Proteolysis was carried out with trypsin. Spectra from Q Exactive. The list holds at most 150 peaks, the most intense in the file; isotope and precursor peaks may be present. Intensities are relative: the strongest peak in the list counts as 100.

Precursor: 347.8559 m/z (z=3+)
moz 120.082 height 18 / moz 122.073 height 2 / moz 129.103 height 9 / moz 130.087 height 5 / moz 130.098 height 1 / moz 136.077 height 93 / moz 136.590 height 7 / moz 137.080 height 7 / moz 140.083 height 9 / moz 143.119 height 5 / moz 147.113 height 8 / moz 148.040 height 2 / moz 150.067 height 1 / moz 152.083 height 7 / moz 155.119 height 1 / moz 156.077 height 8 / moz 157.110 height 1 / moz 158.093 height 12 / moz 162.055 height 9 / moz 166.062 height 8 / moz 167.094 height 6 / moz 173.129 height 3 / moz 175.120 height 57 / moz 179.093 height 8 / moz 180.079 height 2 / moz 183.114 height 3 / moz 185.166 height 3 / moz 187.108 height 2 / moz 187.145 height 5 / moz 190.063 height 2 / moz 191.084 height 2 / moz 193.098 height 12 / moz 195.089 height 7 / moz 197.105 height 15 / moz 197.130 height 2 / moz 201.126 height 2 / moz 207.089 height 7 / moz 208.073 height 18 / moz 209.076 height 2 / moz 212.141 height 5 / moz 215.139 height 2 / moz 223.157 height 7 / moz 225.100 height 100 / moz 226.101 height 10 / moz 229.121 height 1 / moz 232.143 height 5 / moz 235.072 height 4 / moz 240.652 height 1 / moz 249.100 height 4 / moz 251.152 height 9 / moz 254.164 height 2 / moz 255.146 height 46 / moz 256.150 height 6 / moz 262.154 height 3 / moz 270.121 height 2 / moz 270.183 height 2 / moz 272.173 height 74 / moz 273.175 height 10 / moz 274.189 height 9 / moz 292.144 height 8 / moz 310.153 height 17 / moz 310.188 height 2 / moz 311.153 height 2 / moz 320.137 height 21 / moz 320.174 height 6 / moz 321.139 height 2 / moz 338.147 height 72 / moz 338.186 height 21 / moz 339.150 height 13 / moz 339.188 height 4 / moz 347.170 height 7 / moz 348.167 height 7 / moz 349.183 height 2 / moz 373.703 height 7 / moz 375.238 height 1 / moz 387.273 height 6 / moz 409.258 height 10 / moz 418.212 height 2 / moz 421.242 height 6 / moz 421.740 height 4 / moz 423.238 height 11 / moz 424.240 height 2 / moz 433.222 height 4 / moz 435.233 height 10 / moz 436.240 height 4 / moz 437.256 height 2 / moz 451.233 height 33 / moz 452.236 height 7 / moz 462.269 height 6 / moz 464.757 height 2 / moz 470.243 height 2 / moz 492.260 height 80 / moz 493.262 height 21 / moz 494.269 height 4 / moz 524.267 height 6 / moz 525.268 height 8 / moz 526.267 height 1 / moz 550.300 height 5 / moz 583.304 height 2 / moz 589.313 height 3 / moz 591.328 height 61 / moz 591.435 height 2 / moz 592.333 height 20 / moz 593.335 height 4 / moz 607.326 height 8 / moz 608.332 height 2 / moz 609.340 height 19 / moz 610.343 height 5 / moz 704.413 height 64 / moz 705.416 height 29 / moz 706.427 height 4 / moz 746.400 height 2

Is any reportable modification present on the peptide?
The answer is yes: acetylation on the N-terminus.

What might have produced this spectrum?
(ac)-ASHIVGYPR, probability 99%

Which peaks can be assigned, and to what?
136.077 (imm(Y)), 136.590 (y2^2+), 137.080 (imm(Y) isotope), 157.110 (y1-H2O), 158.093 (y1-NH3), 175.120 (y1), 197.105 (int. SH-CO), 207.089 (int. SH-H2O), 223.157 (int. HI-CO), 225.100 (int. SH), 226.101 (int. SH isotope), 251.152 (int. HI), 254.164 (y2-H2O), 255.146 (y2-NH3), 256.150 (y2-NH3 isotope), 270.183 (int. IVG), 272.173 (y2), 273.175 (y2 isotope), 310.153 (a3), 311.153 (a3 isotope), 320.137 (b3-H2O), 320.174 (int. SHI-H2O), 321.139 (b3-H2O isotope), 338.147 (b3), 338.186 (int. SHI), 339.150 (b3 isotope), 339.188 (int. SHI isotope), 418.212 (y3-NH3), 421.242 (y7^2+), 421.740 (y7^2+ isotope), 423.238 (a4), 424.240 (a4 isotope), 433.222 (b4-H2O), 435.233 (y3), 436.240 (y3 isotope), 437.256 (int. SHIV), 451.233 (b4), 452.236 (b4 isotope), 464.757 (y8^2+), 492.260 (y4), 493.262 (y4 isotope), 494.269 (y4 2nd isotope), 550.300 (b5), 589.313 (b6-H2O), 591.328 (y5), 592.333 (y5 isotope), 593.335 (y5 2nd isotope), 607.326 (b6), 608.332 (b6 isotope), 704.413 (y6), 705.416 (y6 isotope)

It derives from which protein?
5-methyltetrahydropteroyltriglutamate--homocysteine methyltransferase 1 (MS1, O50008), residues 2 to 10; number of other genes with the same peptide: 3.

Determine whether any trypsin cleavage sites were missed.
None.

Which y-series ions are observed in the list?
y1, y2, y3, y4, y5, y6, y7 and y8.

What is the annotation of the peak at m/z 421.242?
What appears at m/z 421.242 is y7^2+, namely the last 7 residues (HIVGYPR), charge 2+.